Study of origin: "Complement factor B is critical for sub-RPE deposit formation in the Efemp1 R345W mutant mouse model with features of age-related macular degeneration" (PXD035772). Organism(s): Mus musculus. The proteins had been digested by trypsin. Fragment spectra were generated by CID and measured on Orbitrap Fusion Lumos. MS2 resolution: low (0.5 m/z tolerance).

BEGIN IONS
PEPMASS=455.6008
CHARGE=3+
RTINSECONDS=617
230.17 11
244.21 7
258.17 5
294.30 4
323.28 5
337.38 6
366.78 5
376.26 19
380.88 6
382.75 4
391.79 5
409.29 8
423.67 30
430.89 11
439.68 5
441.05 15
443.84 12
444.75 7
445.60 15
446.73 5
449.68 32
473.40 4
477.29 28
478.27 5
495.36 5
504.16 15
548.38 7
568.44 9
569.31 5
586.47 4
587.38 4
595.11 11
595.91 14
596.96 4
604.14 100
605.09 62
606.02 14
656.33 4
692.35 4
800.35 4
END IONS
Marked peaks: 376.26 y1 +K(+229.16) | 477.29 y2 +T | 548.38 y3 +A | 692.35 y5 +SG | 258.17 b2++ +(+229.16)-RE | 586.47 b3 +A | 337.38 b4++ +S | 380.88 b5++ +S | 409.29 b6++ +G | 495.36 b8++ +AT | 568.44 b3-H2O | 449.68 parent-H2O+++ | 478.27 y2 iso1
Possible identities: {"(+229.16)-REASSGATK(+229.16)": 0.99}
PTMs: a TMT 6/10/11-plex tag on the N-terminus and a TMT 6/10/11-plex tag on K9
Formula: C51[13C]8H103N15[15N]2O19
Theoretical neutral mass: 1363.7825 Da
Share of listed intensity explained: 26%